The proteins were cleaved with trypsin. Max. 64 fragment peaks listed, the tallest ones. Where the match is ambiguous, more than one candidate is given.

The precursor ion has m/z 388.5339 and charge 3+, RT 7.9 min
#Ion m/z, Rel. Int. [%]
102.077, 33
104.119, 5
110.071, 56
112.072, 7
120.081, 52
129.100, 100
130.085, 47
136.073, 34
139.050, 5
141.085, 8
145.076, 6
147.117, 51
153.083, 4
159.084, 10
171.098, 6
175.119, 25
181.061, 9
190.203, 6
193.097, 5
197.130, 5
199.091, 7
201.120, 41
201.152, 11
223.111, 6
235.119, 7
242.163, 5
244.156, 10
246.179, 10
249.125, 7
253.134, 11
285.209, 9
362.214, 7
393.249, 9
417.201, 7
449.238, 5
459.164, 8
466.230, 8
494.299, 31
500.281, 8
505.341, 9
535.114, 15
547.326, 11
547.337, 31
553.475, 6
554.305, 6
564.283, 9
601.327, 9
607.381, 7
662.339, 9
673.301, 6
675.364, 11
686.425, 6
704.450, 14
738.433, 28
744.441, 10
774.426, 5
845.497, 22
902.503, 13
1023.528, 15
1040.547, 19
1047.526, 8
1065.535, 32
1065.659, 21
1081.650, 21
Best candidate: NM[+15.9949]GTHITFVK (confidence 0.99)
Mods: oxidation on M2 | Neutral mass: 1162.580 Da | Order not shown by the fragments: N1-M2, V9-K10
Peak identities:
110.07  imm(H)
120.08  imm(F)
130.09  y1-NH3+
197.13  y3++
246.18  y2+
393.25  y3+
494.30  y4+
607.38  y5+
744.44  y6+
845.50  y7+
902.50  y8+